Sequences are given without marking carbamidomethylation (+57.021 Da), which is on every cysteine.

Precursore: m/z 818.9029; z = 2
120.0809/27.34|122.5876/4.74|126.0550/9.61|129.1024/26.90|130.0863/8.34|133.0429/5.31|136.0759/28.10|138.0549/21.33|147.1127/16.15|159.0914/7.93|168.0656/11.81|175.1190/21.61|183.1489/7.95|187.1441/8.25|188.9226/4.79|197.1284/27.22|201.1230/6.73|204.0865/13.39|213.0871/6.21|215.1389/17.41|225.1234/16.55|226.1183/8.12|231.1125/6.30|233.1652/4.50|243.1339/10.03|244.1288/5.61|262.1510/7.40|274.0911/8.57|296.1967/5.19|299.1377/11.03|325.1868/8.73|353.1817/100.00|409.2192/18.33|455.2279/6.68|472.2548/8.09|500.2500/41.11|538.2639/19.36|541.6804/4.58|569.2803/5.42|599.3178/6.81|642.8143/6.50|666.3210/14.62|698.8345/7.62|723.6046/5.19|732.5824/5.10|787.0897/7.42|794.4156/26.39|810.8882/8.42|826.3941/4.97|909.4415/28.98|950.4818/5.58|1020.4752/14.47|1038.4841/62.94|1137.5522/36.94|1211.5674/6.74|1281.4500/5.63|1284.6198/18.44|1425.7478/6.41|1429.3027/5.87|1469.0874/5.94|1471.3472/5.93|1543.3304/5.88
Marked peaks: {"y(1) +R": 175.1190, "y(2) +S": 262.1510, "y(3) +F": 409.2192, "y(4) +E": 538.2639, "y(5) +Q": 666.3210, "y(6) +K": 794.4156, "y(7) +D": 909.4415, "y(7)^2": 455.2279, "y(8) +E": 1038.4841, "y(9) +V": 1137.5522, "y(9)^2": 569.2803, "y(10) +F": 1284.6198, "y(10)^2": 642.8143, "b(2) +[Gln->pyro-Glu]-QI": 225.1234, "b(3) +Q": 353.1817, "b(4) +F": 500.2500, "b(5) +V": 599.3178, "y(8)-H2O": 1020.4752, "b(10)-NH3": 1211.5674, "a(2)": 197.1284, "a(3)": 325.1868, "a(4)": 472.2548, "internal DK": 244.1288, "Imm-F": 120.0809}
Peptide matches: {"[Gln->pyro-Glu]-QIQFVEDKQEFSR": 0.99}
Modified residues: cyclisation to pyroglutamate on the N-terminus; Molecular formula: C73H109N19O24; Explained intensity: 61%; Bonds covered: 11 of 12; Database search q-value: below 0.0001; From protein: S-adenosyl-L-homocysteine hydrolase NAD binding domain-containing protein (LOC127371790, A0A8P4GA38); Observed mass: 1635.791 Da; Order not shown by the fragments: Q1-I2

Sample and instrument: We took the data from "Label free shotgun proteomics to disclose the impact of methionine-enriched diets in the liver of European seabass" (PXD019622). Sample: Dicentrarchus labrax. Recorded for this sample: material: liver; time: 85 days of feeding. Proteins were digested with trypsin. Run on Q Exactive.